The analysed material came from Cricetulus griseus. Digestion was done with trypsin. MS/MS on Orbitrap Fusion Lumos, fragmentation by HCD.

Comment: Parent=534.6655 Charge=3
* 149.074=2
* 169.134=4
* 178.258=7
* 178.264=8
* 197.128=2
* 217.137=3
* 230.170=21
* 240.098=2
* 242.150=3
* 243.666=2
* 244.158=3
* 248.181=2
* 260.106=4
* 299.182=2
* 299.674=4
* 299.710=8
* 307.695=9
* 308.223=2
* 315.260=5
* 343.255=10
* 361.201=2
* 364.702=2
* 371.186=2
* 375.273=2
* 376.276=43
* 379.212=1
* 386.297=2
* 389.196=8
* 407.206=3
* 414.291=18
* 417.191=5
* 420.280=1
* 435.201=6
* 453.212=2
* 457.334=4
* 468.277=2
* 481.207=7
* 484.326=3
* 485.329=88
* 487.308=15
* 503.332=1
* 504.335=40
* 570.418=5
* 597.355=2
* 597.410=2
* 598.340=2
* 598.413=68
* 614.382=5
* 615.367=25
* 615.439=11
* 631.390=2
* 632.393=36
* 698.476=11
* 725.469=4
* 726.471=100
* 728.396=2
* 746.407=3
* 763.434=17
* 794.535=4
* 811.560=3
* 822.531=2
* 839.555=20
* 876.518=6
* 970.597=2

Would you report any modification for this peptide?
Yes. What should be reported: a TMT 6/10/11-plex tag on the N-terminus and a TMT 6/10/11-plex tag on K10.

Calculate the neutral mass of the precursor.
Evaluating 3 × (m/z − 1.00728) gives 1600.975 Da.

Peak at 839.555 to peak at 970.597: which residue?
The interval measures 131.042 and matches methionine (M), residue mass 131.040.

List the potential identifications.
[TMT6plex]-LAALQLMQQK[TMT6plex]
Confidence: 99%

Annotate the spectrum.
230.170 → intact tag
242.150 → internal LQ
244.158 → y(2)-NH3++
260.106 → internal MQ
315.260 → a(1)+
343.255 → b(1)+
376.276 → y(1)+
386.297 → a(2)+
414.291 → b(2)+
457.334 → a(3)+
485.329 → b(3)+
487.308 → y(2)-NH3+
504.335 → y(2)+
570.418 → a(4)+
598.413 → b(4)+
614.382 → y(3)-H2O+
615.367 → y(3)-NH3+
632.393 → y(3)+
698.476 → a(5)+
726.471 → b(5)+
746.407 → y(4)-NH3+
763.434 → y(4)+
811.560 → a(6)+
822.531 → b(6)-NH3+
839.555 → b(6)+
876.518 → y(5)+
970.597 → b(7)+

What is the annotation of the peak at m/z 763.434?
The ion y(4)+ accounts for m/z 763.434: the last 4 residues (MQQK), charge 1+.

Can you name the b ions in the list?
b1, b2, b3, b4, b5, b6 and b7.

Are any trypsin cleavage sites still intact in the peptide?
It has none.

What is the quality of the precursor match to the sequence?
Error +0.4 ppm vs. calculated m/z 534.6653.